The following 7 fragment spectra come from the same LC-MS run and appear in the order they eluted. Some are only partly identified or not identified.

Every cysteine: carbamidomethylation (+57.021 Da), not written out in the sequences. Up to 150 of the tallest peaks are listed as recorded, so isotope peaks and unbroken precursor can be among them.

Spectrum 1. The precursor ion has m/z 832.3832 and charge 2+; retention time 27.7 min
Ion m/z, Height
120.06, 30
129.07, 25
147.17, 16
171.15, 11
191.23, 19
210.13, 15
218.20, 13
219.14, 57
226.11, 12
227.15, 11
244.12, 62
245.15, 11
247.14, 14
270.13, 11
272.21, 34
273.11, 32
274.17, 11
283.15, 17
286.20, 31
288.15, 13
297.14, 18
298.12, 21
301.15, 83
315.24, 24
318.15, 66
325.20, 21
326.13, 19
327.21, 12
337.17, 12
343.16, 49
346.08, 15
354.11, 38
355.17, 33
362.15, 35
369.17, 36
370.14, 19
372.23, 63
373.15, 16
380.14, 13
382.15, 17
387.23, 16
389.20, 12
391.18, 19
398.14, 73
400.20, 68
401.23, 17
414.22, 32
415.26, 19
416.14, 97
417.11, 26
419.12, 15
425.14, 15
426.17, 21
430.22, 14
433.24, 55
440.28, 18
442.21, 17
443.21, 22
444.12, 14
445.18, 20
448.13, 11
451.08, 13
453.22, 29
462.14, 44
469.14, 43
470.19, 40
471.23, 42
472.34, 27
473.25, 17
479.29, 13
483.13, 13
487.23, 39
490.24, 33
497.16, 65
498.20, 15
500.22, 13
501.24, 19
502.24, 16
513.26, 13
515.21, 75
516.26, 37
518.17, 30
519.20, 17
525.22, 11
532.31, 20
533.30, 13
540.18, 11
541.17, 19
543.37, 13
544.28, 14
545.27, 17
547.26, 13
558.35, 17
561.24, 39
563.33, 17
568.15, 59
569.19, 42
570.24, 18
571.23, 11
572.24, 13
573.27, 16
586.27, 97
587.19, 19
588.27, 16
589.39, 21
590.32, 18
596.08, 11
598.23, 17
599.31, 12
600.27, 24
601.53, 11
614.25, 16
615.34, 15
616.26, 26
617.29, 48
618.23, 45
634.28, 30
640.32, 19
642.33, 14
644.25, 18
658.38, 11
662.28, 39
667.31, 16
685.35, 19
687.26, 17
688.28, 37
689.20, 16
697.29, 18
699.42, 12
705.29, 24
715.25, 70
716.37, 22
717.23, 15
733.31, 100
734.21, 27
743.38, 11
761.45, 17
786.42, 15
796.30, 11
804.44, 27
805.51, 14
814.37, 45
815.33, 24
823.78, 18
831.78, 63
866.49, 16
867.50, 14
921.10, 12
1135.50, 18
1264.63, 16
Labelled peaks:
| m/z | ion |
|---|---|
| 147.17 | y1 +K |
| 642.33 | y7 |
| 244.12 | b3 +DGA |
| 617.29 | b6 +RCG |
| 129.07 | y1-H2O |
| 226.11 | b3-H2O |
| 600.27 | b6-NH3 |
| 532.31 | a5 |
| 382.15 | b4-H2O or y3-H2O |
| 400.20 | y3 or b4 |
| 1264.63 | y12 or b13 |
| 120.06 | imm F |
Call: DGARCGFEEGGAGPRK
P(correct): 90%
Organism: Homo sapiens | Residues the ladder does not order: D1-A3, R4-G6, F7-E9, G10-R15

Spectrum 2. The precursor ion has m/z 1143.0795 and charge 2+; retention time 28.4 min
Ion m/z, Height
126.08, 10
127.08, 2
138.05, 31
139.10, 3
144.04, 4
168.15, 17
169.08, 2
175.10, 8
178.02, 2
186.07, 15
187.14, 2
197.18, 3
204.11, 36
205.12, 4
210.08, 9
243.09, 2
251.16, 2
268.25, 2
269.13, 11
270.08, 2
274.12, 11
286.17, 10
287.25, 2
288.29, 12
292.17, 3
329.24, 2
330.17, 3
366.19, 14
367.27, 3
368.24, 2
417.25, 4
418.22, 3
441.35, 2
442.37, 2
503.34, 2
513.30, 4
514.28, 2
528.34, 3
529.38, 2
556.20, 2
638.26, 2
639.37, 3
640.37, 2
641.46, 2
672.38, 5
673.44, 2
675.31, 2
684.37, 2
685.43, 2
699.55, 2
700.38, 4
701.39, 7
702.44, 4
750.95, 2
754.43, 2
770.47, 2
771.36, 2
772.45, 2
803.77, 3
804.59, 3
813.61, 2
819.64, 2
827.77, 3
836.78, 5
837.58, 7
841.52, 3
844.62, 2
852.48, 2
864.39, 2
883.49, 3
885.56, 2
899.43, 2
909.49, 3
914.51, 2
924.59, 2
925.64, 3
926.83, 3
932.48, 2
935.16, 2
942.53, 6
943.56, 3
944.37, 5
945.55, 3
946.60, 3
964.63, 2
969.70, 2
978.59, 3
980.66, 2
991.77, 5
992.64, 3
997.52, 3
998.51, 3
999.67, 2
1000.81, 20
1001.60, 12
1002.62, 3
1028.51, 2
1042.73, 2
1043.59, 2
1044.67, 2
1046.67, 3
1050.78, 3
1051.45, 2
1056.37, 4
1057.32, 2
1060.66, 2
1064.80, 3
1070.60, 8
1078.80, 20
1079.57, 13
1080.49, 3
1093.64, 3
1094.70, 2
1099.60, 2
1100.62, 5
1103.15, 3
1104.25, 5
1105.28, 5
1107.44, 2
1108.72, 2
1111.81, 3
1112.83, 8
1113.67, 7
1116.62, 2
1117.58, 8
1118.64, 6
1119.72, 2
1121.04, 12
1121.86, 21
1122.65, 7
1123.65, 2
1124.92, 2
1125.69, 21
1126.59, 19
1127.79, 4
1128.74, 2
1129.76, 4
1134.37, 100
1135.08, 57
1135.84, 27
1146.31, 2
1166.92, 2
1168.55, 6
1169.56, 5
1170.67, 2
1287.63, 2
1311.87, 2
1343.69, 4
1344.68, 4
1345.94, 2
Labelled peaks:
| m/z | ion |
|---|---|
| 175.10 | y1 +R |
| 288.29 | y2 +L |
| 417.25 | y3 +E |
| 946.60 | y8 |
| 1060.66 | y9 +N |
| 1117.58 | y10 +G |
| 1343.69 | y12 +PE |
| 1000.81 | y18++ |
| 1078.80 | y19++ +R |
| 286.17 | b2 +ER |
| 841.52 | b7 |
| 942.53 | b8 +T |
| 1168.55 | b10 +PE |
| 1099.60 | y10-H2O |
| 268.25 | b2-H2O |
| 269.13 | b2-NH3 |
| 366.19 | b3-NH3 |
| 924.59 | b8-H2O |
| 700.38 | a6 |
| 1134.37 | parent-H2O++ |
| 367.27 | b3-NH3 isotope |
| 943.56 | b8 isotope |
| 1118.64 | y10 isotope |
| 1169.56 | b10 isotope |
| 1344.68 | y12 isotope |
Call: ERPPTFLTPEGNASNKEELR
P(correct): 99%
Organism: Homo sapiens | Residues the ladder does not order: P3-L7, P9-E10, A13-E17

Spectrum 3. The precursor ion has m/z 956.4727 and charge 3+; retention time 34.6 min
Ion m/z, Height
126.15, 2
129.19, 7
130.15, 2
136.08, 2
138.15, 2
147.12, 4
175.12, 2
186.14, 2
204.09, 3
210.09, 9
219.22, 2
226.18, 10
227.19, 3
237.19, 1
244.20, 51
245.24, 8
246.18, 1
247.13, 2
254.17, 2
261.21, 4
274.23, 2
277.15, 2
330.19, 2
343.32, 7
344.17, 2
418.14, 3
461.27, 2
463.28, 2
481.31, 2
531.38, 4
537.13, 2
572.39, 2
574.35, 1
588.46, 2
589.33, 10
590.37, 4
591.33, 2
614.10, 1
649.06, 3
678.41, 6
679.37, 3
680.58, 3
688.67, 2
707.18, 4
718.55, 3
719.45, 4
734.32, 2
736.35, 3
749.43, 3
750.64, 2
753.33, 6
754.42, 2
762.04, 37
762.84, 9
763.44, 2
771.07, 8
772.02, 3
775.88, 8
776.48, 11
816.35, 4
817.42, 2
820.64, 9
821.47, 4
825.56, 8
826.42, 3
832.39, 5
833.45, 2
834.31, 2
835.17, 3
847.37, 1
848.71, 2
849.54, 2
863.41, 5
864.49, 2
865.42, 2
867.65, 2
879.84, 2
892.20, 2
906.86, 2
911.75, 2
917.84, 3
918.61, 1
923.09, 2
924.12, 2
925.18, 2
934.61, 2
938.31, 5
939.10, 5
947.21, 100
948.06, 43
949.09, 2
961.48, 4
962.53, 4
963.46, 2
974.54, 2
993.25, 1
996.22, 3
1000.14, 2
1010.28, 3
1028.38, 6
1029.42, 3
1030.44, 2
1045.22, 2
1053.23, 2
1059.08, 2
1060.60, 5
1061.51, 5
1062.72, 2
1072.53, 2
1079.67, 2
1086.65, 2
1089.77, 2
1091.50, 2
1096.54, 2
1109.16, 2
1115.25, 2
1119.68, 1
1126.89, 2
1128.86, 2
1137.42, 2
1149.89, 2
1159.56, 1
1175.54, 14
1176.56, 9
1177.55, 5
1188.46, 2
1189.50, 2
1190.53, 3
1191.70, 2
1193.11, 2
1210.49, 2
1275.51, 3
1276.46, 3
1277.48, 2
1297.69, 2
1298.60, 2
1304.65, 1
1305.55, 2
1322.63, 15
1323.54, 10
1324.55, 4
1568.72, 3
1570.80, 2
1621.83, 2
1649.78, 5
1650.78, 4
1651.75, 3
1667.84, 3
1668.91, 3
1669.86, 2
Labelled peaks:
| m/z | ion |
|---|---|
| 961.48 | y8 |
| 947.21 | b10 |
| 1568.72 | b16 |
| 244.20 | y2-H2O |
| 948.06 | b10 isotope |
Call: MSTNGVSNGVSNGLHLHSNGFRLPESR
P(correct): 90%
Organism: Homo sapiens | Residues the ladder does not order: M1-V10, S11-L16, H17-N19, G20-R27

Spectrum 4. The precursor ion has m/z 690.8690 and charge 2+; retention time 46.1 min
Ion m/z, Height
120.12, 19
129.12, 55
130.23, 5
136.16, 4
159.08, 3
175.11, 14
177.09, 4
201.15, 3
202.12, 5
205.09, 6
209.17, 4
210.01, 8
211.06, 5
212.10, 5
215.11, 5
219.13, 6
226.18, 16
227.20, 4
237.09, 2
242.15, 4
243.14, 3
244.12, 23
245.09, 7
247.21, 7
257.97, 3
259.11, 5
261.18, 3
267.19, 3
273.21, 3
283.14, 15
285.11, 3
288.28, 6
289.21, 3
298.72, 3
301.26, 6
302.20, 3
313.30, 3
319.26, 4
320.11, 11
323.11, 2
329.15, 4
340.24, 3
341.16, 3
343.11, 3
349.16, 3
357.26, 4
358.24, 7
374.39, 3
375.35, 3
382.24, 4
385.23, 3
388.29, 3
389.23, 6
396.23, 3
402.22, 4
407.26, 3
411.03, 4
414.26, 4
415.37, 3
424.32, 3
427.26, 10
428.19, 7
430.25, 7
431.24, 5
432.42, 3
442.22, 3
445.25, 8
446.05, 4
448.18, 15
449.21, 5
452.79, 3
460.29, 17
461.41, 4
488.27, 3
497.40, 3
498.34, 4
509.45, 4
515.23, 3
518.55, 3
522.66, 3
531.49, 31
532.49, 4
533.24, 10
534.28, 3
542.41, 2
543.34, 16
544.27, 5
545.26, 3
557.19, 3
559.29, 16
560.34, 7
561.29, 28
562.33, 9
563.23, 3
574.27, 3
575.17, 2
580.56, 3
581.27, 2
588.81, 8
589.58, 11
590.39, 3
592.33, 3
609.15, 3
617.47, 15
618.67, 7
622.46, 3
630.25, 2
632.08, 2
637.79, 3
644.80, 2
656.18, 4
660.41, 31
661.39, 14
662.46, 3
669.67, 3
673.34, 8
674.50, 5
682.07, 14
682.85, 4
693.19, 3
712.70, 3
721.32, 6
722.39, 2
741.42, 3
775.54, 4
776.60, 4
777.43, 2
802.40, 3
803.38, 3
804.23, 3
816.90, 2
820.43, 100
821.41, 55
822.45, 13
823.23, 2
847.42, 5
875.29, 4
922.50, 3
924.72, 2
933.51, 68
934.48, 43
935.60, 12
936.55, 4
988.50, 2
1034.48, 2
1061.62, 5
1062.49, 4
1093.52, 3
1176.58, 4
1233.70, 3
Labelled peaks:
| m/z | ion |
|---|---|
| 175.11 | y1 +R |
| 288.28 | y2 +L |
| 375.35 | y3 +S |
| 820.43 | y7 |
| 935.60 | y8 +D |
| 1233.70 | y11 +AQV |
| 617.47 | y11++ |
| 219.13 | b2 +M(+15.99)A |
| 561.29 | b5 +QVD |
| 1093.52 | b10 |
| 357.26 | y3-H2O |
| 358.24 | y3-NH3 |
| 414.26 | y4-H2O |
| 542.41 | y5-H2O |
| 201.15 | b2-H2O |
| 329.15 | b3-H2O |
| 988.50 | b9-H2O |
| 533.24 | a5 |
| 543.34 | y5-NH3 or b5-H2O |
| 682.07 | parent-H2O++ |
| 120.12 | imm F |
| 562.33 | b5 isotope |
| 936.55 | y8 isotope |
Call: M(+15.99)AQVDFLKGSLR
P(correct): 50%
Runners-up: M(+15.99)AQVFDLKGSLR (25%)

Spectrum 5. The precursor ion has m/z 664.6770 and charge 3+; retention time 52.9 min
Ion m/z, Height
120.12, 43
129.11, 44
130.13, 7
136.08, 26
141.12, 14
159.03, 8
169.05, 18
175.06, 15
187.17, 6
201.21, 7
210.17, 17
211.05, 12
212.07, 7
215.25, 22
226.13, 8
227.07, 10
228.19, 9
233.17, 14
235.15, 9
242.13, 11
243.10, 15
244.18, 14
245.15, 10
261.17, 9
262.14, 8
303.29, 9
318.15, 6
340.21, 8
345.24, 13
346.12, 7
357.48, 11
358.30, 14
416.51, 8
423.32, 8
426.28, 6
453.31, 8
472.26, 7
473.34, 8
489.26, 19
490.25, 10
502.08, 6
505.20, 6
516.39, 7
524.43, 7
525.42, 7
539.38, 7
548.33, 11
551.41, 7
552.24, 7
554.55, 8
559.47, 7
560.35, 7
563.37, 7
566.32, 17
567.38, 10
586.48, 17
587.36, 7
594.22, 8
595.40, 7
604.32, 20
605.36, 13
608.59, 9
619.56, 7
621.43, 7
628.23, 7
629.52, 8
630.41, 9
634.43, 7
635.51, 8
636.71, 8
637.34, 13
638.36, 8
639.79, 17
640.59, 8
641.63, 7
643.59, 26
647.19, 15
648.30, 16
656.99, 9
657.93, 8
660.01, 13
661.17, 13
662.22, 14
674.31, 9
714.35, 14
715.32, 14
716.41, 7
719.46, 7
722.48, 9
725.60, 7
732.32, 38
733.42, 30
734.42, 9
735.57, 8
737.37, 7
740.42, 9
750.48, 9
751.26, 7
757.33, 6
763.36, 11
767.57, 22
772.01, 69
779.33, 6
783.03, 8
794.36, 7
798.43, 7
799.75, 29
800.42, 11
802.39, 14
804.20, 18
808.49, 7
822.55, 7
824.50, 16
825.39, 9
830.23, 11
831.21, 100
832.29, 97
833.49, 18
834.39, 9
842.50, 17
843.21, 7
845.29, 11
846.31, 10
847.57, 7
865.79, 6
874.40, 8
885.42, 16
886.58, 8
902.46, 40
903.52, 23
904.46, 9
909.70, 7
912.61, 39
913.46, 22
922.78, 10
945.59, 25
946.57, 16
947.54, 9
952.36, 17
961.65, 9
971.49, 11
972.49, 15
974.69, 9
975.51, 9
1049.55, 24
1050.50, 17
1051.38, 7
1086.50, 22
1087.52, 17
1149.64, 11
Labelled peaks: -
Call: none found

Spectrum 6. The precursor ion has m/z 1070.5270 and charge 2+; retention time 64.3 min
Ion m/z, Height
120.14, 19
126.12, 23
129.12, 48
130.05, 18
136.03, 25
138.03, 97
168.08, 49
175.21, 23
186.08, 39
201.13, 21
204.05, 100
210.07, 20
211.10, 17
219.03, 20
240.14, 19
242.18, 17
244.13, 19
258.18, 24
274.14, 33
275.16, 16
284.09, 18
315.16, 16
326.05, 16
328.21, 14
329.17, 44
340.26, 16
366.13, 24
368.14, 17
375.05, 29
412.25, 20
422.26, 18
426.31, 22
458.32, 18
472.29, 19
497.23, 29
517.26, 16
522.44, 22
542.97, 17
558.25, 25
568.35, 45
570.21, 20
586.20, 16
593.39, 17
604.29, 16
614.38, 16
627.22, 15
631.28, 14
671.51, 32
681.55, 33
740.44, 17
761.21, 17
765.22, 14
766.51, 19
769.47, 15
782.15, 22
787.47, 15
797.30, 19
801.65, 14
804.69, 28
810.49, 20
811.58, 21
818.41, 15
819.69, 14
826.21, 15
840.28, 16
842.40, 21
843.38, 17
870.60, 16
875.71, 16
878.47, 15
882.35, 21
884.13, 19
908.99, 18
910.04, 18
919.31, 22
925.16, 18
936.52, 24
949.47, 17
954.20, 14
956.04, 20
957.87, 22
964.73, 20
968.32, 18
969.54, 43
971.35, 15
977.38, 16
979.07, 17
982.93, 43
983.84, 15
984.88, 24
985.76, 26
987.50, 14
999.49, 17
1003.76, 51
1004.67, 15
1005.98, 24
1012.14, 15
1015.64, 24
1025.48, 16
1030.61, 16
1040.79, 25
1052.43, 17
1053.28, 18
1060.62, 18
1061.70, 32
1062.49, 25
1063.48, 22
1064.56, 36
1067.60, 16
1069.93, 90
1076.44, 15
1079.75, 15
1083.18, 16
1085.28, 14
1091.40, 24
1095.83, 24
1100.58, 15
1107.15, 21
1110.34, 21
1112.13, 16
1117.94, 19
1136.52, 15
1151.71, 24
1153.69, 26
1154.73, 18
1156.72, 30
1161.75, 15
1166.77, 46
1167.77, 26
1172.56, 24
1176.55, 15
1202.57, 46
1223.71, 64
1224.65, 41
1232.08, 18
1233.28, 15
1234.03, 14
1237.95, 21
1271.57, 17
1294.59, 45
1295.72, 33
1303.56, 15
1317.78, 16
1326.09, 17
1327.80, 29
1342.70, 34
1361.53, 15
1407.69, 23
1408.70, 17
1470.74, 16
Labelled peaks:
| m/z | ion |
|---|---|
| 175.21 | y1 +R |
| 329.17 | y3 +PG |
| 568.35 | y6 +PAA |
| 681.55 | y7 +L |
| 1166.77 | y11 |
| 1223.71 | y12 +G |
| 1294.59 | y13 +A |
| 1407.69 | y14 +L |
| 586.20 | b6 |
| 426.31 | b4-H2O |
| 497.23 | b5-H2O |
| 1061.70 | parent-H2O++ |
| 120.14 | imm F |
| 1167.77 | y11 isotope |
| 1224.65 | y12 isotope |
| 1295.72 | y13 isotope |
| 1408.70 | y14 isotope |
Call: EEQGAAFLAGPSWDLPAAPGR
P(correct): 98%
Organism: Homo sapiens | Residues the ladder does not order: E1-A6, P11-D14, P16-A18, P19-G20

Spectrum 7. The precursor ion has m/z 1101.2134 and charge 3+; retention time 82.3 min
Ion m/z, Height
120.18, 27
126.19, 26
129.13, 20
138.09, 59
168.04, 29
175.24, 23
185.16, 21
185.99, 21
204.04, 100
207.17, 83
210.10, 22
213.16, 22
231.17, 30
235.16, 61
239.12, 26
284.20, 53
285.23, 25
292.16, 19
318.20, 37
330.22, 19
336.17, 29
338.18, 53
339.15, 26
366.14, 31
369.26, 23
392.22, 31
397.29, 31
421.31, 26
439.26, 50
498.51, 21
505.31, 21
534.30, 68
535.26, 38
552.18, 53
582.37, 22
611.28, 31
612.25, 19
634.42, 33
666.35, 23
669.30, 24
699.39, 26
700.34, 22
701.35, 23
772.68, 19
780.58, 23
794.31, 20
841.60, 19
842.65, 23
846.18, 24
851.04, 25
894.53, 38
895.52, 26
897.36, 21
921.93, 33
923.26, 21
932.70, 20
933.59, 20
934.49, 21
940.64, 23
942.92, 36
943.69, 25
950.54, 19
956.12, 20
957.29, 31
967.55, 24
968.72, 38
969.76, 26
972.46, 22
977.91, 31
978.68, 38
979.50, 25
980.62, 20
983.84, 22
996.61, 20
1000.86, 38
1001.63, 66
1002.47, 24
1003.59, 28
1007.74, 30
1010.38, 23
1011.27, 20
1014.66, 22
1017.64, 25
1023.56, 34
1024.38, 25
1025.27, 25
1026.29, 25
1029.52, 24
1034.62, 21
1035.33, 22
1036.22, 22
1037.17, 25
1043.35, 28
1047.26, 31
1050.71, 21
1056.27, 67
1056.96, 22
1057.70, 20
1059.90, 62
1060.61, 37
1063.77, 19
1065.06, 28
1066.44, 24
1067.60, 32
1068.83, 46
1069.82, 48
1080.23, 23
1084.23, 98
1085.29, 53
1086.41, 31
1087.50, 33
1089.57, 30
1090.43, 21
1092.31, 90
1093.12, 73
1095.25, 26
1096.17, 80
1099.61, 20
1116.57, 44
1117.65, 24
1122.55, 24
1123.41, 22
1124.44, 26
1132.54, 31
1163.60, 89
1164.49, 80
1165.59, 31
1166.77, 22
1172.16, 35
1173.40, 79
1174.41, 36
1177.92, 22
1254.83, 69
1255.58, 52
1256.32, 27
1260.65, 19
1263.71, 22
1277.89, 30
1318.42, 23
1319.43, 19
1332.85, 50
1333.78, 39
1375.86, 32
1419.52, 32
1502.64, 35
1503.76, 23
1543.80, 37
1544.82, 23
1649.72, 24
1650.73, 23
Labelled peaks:
| m/z | ion |
|---|---|
| 204.04 | y2 +GK |
| 392.22 | y4 +ST |
| 505.31 | y5 +L |
| 634.42 | y6 +E |
| 894.53 | y8 +FL |
| 1007.74 | y9 +L |
| 1332.85 | y12 +PDL |
| 942.92 | y17++ |
| 977.91 | y18++ +A |
| 1059.90 | y19++ +Y |
| 1116.57 | y20++ +I |
| 1173.40 | y21++ +N |
| 1254.83 | y22++ +Y |
| 1375.86 | y24++ +NQ |
| 1419.52 | y25++ +S |
| 1023.56 | y27+++ +TE |
| 235.16 | b2 +SF |
| 336.17 | b3 +T |
| 552.18 | b5 +ES |
| 666.35 | b6 +N |
| 794.31 | b7 +Q |
| 957.29 | b8 +Y |
| 129.13 | y1-H2O |
| 207.17 | a2 |
| 120.18 | imm F |
| 895.52 | y8 isotope |
| 1333.78 | y12 isotope |
Call: SFTESNQYNIYAALHTEPDLLFLELSTGK
P(correct): 99%
Organism: Homo sapiens | Residues the ladder does not order: S1-F2, A13-E17, P18-L20, F22-L23, S26-T27, G28-K29

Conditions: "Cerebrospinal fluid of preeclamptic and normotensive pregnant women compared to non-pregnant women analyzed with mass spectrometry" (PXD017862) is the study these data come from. Taxon: Homo sapiens. The sample was digested using trypsin. The spectra were recorded on Orbitrap Fusion Lumos. Fragment m/z values are accurate only to about 0.5.